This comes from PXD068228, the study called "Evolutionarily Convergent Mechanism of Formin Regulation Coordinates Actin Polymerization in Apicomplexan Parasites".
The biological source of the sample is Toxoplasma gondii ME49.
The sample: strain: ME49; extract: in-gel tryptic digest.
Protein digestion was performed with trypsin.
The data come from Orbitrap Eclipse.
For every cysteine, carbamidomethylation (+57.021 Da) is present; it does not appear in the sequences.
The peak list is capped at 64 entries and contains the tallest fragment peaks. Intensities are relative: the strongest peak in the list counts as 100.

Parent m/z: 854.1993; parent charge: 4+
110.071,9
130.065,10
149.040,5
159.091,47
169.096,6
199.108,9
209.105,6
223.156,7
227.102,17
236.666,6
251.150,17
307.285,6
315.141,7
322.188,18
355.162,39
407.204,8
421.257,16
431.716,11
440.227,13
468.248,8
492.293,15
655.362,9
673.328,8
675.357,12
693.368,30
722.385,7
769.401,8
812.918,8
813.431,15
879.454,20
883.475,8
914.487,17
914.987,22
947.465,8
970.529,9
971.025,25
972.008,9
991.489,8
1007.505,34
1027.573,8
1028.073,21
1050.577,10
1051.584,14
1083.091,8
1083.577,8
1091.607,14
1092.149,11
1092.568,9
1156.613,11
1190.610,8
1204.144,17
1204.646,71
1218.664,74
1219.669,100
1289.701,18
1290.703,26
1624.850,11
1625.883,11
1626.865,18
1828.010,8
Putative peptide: LHAVASNWQPEQIITTPTHAPAPAINFAVYR (0.90)
PTMs: none
Error: +0.0 ppm
Bond coverage: 14 of 30
Observed mass: 3412.768 Da
Fragment annotation: immonium H (110.07), immonium W (159.09), internal-AP (169.10), internal-TP (199.11), internal-HA (209.11), a2 (223.16), internal-PE (227.10), b2 (251.15), b3 (322.19), internal-QPE (355.16), internal-PTHA (407.20), b4 (421.26), b8-NH3++ (431.72), b8++ (440.23), internal-PEQI (468.25), b5 (492.29), y5 (655.36), b7-H2O (675.36), b7 (693.37), y6 (769.40), b8 (879.45), y18++ (970.53), b9 (1007.51), y9 (1050.58), y22++ (1204.14), y11 (1218.66), y11 M+1 (1219.67), y12 (1289.70), y12 M+1 (1290.70), y15 (1624.85)